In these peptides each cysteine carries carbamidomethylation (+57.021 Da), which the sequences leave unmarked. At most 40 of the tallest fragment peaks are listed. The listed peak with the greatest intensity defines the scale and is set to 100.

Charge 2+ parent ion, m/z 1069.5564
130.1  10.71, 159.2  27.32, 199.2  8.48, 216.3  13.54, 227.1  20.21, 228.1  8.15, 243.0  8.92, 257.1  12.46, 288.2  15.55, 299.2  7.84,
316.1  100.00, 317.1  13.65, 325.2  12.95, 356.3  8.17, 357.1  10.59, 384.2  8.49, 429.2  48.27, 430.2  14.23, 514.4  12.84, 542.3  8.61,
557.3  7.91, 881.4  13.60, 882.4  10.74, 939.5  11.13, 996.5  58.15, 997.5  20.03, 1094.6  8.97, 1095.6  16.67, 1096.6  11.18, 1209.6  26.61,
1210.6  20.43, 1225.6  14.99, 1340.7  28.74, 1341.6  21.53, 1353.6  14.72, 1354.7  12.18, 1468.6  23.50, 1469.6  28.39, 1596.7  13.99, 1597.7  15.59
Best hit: WELLQQMNVGTRPINLEP (almost certain, 99%)
Error: -0.4 ppm; Bond coverage: 9 of 17; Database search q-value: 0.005; Organism: Homo sapiens; Peptide ends: one end was not made by the enzyme; Order not shown by the fragments: W1-E2, T11-P18
Ion assignments:
b2	316.1
y9	996.5
b3	429.2
y12	1340.7
y11	1209.6
y13	1468.6
y12 iso1	1341.6
y11 iso1	1210.6
y2-H2O	227.1
y9 iso1	997.5
y10	1095.6
y14 iso1	1597.7
a2	288.2
b3 iso1	430.2
y14	1596.7
y10 iso1	1096.6
y8	939.5
b4	542.3
b2-NH3	299.2

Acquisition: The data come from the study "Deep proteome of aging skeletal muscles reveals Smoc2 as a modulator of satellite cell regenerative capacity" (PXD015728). The sample analysed here came from Homo sapiens. The proteins underwent trypsin digestion. MS/MS acquired on Orbitrap Fusion Lumos. MS2 resolution: low (0.5 m/z tolerance).